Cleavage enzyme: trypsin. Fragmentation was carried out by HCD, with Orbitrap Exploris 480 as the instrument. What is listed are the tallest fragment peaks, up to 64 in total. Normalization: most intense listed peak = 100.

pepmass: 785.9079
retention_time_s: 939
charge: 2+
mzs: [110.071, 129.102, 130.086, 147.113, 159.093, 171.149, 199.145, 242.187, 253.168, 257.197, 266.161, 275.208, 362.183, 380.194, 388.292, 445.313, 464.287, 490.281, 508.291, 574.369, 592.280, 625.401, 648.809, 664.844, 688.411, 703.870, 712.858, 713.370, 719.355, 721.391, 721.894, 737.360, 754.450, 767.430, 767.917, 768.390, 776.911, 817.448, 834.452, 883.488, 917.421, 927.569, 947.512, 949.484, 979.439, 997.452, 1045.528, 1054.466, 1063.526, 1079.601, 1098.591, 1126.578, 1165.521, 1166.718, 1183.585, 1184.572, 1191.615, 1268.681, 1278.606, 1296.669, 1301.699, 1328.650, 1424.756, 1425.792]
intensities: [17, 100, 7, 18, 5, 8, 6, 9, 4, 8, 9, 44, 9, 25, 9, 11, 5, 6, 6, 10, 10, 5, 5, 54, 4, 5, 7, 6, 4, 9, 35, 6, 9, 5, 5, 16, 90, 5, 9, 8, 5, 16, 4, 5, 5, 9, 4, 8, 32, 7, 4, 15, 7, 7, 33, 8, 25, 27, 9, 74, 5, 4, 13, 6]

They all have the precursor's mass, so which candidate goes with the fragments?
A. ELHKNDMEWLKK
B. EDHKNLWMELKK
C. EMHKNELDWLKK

A, sequence ELHKNDMEWLKK. b and y ion matches: 16 for A, 9 for B and 8 for C.

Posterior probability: 99%
Assignments: 110.071 -> H immonium | 129.102 -> y(1)-H2O | 130.086 -> y(1)-NH3 | 147.113 -> y(1) | 159.093 -> W immonium | 242.187 -> int(LK) | 257.197 -> y(2)-H2O | 266.161 -> int(HK) | 275.208 -> y(2) | 362.183 -> b(3)-H2O | 380.194 -> b(3) | 388.292 -> y(3) | 490.281 -> b(4)-H2O | 508.291 -> b(4) | 574.369 -> y(4) | 648.809 -> b(10)²⁺ | 664.844 -> y(10)²⁺ | 712.858 -> b(11)²⁺ | 719.355 -> b(6)-H2O | 721.391 -> y(11)²⁺ | 737.360 -> b(6) | 776.911 -> precursor-H2O²⁺ | 834.452 -> y(6) | 949.484 -> y(7) | 979.439 -> b(8)-H2O | 997.452 -> b(8) | 1045.528 -> y(8)-H2O | 1063.526 -> y(8) | 1165.521 -> b(9)-H2O | 1191.615 -> y(9) | 1278.606 -> b(10)-H2O | 1424.756 -> y(11)-NH3